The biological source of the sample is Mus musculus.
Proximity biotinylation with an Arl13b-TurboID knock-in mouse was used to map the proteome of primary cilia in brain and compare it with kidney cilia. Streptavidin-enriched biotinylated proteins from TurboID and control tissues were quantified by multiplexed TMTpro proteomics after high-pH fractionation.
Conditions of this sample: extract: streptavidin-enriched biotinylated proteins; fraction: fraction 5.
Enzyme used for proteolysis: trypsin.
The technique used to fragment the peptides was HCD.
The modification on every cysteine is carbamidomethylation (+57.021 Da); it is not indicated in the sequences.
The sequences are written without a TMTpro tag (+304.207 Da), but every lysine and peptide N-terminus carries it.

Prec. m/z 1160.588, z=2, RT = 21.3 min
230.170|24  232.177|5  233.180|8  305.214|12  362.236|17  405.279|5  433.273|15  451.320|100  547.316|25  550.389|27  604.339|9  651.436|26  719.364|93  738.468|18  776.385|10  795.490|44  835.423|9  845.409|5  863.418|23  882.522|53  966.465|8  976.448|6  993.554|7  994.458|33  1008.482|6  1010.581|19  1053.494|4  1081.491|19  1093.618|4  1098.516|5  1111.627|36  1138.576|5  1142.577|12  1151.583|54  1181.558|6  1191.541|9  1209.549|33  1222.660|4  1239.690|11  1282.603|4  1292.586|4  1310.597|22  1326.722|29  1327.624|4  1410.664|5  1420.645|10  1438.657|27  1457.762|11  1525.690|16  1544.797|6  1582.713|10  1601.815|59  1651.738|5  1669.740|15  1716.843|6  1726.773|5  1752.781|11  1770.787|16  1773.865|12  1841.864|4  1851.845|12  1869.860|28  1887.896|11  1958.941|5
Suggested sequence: GANGDGSMSQTQSGSTVK
Match confidence: 99%
Chemical formula: C81[13C]14H160N24[15N]4O36S; Calculated monoisotopic mass: 2319.1622 Da; Taxon: Achromobacter lyticus; Observed mass: 2319.161 Da; Specificity: one end was not made by the enzyme
Matched peaks:
305.214  tag ion
362.236  b1
405.279  a2
433.273  b2
451.320  y1
547.316  b3
550.389  y2
604.339  b4
651.436  y3
719.364  b5
738.468  y4
776.385  b6
795.490  y5
835.423  a7
845.409  b7-H2O
863.418  b7
882.522  y6
966.465  a8
976.448  b8-H2O
993.554  y7-NH3
994.458  b8
1010.581  y7
1053.494  a9
1081.491  b9
1093.618  y8-H2O
1111.627  y8
1151.583  parent-H2O^2+
1181.558  a10
1191.541  b10-H2O
1209.549  b10
1222.660  y9-NH3
1239.690  y9
1282.603  a11
1292.586  b11-H2O
1310.597  b11
1326.722  y10
1410.664  a12
1420.645  b12-H2O
1438.657  b12
1457.762  y11
1525.690  b13
1544.797  y12
1582.713  b14
1601.815  y13
1651.738  b15-H2O
1669.740  b15
1716.843  y14
1752.781  b16-H2O
1770.787  b16
1773.865  y15
1841.864  a17
1851.845  b17-H2O
1869.860  b17
1887.896  y16
1958.941  y17